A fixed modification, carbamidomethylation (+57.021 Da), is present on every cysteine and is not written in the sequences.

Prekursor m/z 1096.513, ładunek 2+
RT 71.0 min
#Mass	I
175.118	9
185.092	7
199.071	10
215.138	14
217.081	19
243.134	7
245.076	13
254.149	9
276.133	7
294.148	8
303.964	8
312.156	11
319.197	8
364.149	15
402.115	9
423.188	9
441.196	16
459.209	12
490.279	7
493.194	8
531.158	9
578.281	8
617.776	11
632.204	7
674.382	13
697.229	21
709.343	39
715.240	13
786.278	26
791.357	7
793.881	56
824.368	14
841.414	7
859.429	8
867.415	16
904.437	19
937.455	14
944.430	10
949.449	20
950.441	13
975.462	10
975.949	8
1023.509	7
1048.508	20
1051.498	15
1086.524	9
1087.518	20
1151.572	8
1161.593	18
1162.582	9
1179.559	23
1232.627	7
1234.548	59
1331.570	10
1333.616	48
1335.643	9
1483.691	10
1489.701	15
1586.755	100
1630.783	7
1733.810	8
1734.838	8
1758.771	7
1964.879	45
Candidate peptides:
- EISEFPGVVHCLDFQQMR - 0.99
Theoretical neutral mass: 2191.0190 Da
Intensity explained: 56%
Organism: Mus musculus
Observed mass: 2191.011 Da
Stretches of unproven order: E1-I2, S3-E4, G7-V8, H10-C11, F14-M17
Annotated peaks: y1 = 175.118, int. SE-H2O = 199.071, a2 = 215.138, int. SE = 217.081, b2 = 243.134, int. PGV = 254.149, int. FQ = 276.133, b3-H2O = 312.156, int. SEF = 364.149, b4-H2O = 441.196, b4 = 459.209, int. PGVVH = 490.279, y9++ = 617.776, y5 = 709.343, y13++ = 793.881, y6 = 824.368, b8-H2O = 841.414, b8 = 859.429, y14++ = 867.415, y7 = 937.455, y16++ = 975.462, p-H2O++ = 1087.518, y9 = 1234.548, y10 = 1333.616, b13 = 1483.691, y12 = 1489.701, y13 = 1586.755, y14 = 1733.810

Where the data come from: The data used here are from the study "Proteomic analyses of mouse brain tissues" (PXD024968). The biological material was derived from Mus musculus. Tissue proteins run briefly into an SDS-PAGE gel, single band excised, trypsin digested; label-free shotgun LC-MS/MS on a Q Exactive HF; Mascot search against mouse SwissProt. The digesting enzyme was trypsin. The spectra come from Q Exactive HF, and fragmentation was by HCD.